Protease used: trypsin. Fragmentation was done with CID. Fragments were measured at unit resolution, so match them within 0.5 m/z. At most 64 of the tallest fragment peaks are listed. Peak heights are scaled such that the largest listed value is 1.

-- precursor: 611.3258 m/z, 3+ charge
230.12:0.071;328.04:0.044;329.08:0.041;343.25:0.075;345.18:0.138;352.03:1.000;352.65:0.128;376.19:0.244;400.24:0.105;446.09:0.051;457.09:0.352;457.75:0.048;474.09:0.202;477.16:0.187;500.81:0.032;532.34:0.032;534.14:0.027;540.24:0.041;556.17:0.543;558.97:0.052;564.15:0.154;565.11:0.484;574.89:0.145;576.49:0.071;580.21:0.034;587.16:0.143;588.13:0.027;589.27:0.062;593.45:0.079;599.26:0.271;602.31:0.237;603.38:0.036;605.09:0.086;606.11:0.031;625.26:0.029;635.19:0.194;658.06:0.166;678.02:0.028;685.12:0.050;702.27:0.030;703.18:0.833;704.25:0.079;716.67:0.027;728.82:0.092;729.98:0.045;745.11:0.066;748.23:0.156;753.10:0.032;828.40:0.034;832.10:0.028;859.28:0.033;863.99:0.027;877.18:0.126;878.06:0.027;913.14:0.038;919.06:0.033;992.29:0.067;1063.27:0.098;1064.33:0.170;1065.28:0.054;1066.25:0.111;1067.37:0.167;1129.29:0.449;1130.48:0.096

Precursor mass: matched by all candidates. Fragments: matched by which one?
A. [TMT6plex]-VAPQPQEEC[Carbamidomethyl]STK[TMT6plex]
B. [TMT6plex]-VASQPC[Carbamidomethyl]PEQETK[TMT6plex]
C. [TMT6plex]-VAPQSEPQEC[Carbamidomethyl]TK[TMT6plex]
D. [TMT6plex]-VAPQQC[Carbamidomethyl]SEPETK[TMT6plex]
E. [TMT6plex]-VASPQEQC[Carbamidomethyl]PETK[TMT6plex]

The answer is [TMT6plex]-VAPQQC[Carbamidomethyl]SEPETK[TMT6plex], option D.

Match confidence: near certain, 99%
Interpreted peaks: 352.03 is y4++, 376.19 is y1, 400.24 is b2, 457.09 is b6++, 477.16 is y2, 500.81 is b7++, 540.24 is y7++, 556.17 is b8-H2O++, 565.11 is b8++, 589.27 is y3-NH3, 625.26 is b4, 703.18 is y4, 704.25 is y4 M+1, 716.67 is y10++, 728.82 is b11++, 1129.29 is b8, 1130.48 is b8 M+1